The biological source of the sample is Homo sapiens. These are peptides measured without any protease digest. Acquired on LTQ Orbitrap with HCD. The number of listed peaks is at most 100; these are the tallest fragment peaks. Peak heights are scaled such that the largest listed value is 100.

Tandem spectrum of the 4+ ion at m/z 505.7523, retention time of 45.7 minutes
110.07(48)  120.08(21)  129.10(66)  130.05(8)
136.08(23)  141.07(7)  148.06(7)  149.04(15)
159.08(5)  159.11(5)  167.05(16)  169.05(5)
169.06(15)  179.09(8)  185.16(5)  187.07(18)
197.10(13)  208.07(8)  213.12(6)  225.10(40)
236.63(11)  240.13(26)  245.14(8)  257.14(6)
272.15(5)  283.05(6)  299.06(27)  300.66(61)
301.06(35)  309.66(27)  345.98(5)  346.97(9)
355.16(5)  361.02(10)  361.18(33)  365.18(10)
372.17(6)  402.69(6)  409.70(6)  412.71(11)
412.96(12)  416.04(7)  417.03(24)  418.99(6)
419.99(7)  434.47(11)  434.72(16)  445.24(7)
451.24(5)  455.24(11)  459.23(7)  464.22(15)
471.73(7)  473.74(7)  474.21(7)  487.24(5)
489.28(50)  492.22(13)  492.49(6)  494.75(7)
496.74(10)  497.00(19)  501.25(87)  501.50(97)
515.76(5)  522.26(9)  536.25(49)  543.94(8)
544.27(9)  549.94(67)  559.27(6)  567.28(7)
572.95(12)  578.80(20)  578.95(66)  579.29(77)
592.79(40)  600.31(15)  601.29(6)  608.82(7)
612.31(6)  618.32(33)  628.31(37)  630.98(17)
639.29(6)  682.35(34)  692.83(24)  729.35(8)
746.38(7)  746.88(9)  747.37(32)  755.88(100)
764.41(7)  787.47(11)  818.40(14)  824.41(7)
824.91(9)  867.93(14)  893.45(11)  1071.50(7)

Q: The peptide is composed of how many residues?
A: A total of 17 residues.

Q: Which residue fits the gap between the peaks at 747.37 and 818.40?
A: Subtraction gives 71.03, which matches the residue mass of alanine (A) (71.04).

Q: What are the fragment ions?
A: [(110.07, "Imm-H"), (120.08, "Imm-F"), (159.08, "a2"), (169.06, "b2-H2O"), (187.07, "b2"), (197.10, "int SH-CO"), (225.10, "int SH"), (236.63, "y4-NH3++"), (245.14, "y4++"), (300.66, "y5-H2O++"), (309.66, "y5++"), (355.16, "b4-H2O"), (361.18, "y3"), (365.18, "y6-H2O++"), (372.17, "int SHF"), (409.70, "y7++"), (434.47, "y14++++"), (434.72, "y14++++ 13C"), (455.24, "y11+++"), (459.23, "y15++++"), (471.73, "b8-H2O++"), (489.28, "y4"), (492.22, "b5-H2O"), (501.25, "parent-H2O++++"), (501.50, "parent-NH3++++"), (522.26, "y9-NH3++"), (536.25, "b9-H2O++"), (549.94, "y13+++"), (578.95, "y14+++"), (579.29, "y14+++ 13C"), (592.79, "b10-H2O++"), (600.31, "y5-H2O"), (601.29, "y5-NH3"), (608.82, "y10++"), (618.32, "y5"), (628.31, "b11-H2O++"), (630.98, "y16+++"), (639.29, "b6-H2O"), (682.35, "y11++"), (692.83, "b12-H2O++"), (729.35, "y6-H2O"), (746.88, "y12-H2O++"), (747.37, "y6"), (755.88, "y12++"), (818.40, "y7"), (824.41, "y13++"), (824.91, "y13++ 13C"), (867.93, "y14++"), (1071.50, "b9-H2O")]

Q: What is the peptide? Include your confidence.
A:
  EGVSHFFRELAEEKREG (0.99)